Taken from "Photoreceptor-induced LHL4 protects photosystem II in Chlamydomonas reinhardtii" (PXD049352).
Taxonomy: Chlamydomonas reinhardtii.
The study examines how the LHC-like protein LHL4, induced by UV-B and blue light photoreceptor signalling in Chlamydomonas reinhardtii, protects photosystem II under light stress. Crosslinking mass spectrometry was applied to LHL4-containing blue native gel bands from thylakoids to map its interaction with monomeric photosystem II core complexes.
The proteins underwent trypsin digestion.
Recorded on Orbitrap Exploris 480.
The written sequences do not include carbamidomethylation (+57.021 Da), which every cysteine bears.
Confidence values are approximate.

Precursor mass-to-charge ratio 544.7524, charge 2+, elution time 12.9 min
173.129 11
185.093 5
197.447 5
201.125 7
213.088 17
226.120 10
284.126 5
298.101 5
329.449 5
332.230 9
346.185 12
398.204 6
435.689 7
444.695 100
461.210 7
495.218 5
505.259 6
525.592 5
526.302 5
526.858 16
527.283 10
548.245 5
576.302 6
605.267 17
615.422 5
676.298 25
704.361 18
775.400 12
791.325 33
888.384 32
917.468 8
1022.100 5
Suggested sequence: VTPDAGSDGGGR
Chance of being right: 99%
PTMs: none; Backbone bonds with an ion: 8 of 11; From protein: Peptidase M50 domain-containing protein (CHLRE_03g144164v5, A8J375); Species: Chlamydomonas reinhardtii; Order not shown by the fragments: G9-R12
Fragment ions: 346.185 y4 | 461.210 y5 | 548.245 y6 | 605.267 y7 | 676.298 y8 | 791.325 y9 | 888.384 y10 | 444.695 y10++ | 495.218 y11++ | 201.125 b2 | 435.689 y10-H2O++ | 173.129 a2 | 185.093 int. PD-CO | 213.088 int. PD | 284.126 int. PDA